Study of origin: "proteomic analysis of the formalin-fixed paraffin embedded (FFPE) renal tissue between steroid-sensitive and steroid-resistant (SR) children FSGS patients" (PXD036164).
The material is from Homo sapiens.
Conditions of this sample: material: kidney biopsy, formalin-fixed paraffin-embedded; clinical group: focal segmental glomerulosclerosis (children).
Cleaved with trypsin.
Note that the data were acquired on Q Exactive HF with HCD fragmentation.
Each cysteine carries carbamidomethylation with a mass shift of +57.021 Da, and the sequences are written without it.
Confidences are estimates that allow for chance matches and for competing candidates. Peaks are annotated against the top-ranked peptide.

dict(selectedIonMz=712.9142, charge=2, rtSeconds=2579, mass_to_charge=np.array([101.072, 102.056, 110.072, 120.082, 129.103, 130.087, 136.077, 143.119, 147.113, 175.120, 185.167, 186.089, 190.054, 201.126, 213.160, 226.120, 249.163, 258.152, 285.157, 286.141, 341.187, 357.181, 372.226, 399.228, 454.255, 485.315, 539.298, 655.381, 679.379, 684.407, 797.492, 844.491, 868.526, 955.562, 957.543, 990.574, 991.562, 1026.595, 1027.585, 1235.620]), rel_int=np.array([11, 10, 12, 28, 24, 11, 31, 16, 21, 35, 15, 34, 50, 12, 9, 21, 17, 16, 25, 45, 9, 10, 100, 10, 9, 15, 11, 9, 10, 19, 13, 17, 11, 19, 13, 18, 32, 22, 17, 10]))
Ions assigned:
101.07: Imm-Q
129.10: y1-H2O+
130.09: y1-NH3+
147.11: y1+
286.14: b3+
372.23: y3+
399.23: b4+
485.32: y4+
684.41: y6+
797.49: y7+
868.53: y8+
955.56: y9+
1026.60: y10+
Leading candidate: AN[+0.9840]VIASALAQIPQK
Certainty: likely
Next best: -
Measured neutral mass: 1423.814 Da